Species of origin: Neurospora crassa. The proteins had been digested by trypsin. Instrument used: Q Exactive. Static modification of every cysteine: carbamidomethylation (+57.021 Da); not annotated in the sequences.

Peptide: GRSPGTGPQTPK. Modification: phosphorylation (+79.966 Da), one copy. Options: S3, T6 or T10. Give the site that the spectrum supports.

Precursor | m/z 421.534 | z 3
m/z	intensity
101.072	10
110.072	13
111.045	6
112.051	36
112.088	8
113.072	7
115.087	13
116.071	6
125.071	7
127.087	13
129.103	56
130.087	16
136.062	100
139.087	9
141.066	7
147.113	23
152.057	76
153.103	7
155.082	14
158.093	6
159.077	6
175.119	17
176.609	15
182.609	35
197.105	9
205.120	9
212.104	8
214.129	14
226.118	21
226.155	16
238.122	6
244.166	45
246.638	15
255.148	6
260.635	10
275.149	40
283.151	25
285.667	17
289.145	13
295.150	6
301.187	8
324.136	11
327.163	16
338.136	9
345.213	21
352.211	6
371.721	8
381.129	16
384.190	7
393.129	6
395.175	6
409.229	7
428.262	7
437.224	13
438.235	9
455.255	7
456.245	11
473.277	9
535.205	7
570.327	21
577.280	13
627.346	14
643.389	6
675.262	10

Compatible with b3 at 381.129 and b5 at 535.205: S3. Not compatible: T6. The signal assigned to y5++ at 285.667, y3 at 345.213 and y5 at 570.327 is compatible with S3 and not with T10. Modification site S3, peptide GRS[+79.9663]PGTGPQTPK.

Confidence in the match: secure
Matched peaks:
mz,ion
129.103,y1-H2O
244.166,y2
283.151,b3-H3PO4
147.113,y1
345.213,y3
570.327,y5
285.667,y5++
226.155,y2-H2O
381.129,b3
130.087,y1-NH3
627.346,y6
214.129,b2
437.224,b5-H3PO4
456.245,y4-NH3
675.262,b7-H2O
101.072,imm Q
197.105,b2-NH3
338.136,b7-H2O++
473.277,y4
112.088,imm R-NH3
384.190,int. TGPQ
535.205,b5
455.255,y4-H2O